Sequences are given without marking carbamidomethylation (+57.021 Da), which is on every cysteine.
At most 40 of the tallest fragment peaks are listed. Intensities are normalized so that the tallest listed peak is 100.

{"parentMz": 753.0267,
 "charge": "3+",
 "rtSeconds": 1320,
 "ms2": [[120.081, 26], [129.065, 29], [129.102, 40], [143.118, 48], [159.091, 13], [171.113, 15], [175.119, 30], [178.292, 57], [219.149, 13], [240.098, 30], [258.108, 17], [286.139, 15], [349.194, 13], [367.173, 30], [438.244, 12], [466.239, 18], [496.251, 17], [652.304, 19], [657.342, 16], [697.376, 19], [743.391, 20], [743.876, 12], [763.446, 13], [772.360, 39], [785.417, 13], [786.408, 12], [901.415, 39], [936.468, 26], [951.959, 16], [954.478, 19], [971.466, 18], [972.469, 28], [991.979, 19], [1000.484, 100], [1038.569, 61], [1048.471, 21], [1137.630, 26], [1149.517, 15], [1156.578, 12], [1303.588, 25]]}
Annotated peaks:
175.12,y(1) +R
496.25,y(4) +YAS
772.36,y(6) +FE
1048.47,y(8) +FE
1149.52,y(9) +T
1303.59,y(11) +PG
652.30,y(11)^2
951.96,y(16)^2
1000.48,y(17)^2 +P
258.11,b(2) +EQ
954.48,b(8)
991.98,y(17)-17^2
240.10,b(2)-18
936.47,b(8)-18
697.38,internal PPRFAQ
120.08,imm. F
Proposed peptide: EQPPRFAQPGTFEFEYASR, 99%
Calculated monoisotopic mass: 2256.0600 Da; Share of listed intensity explained: 43%; Taxon: Mus musculus; Precursor neutral mass: 2256.058 Da; Order not fixed by the main ion series: E1-Q2, P4-Q8, P9-G10, F12-E13, F14-E15, Y16-S18

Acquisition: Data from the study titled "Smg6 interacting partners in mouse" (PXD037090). Taxonomy: Mus musculus. Proteolysis was carried out with trypsin. Fragment spectra were generated by HCD and measured on LTQ Orbitrap Elite.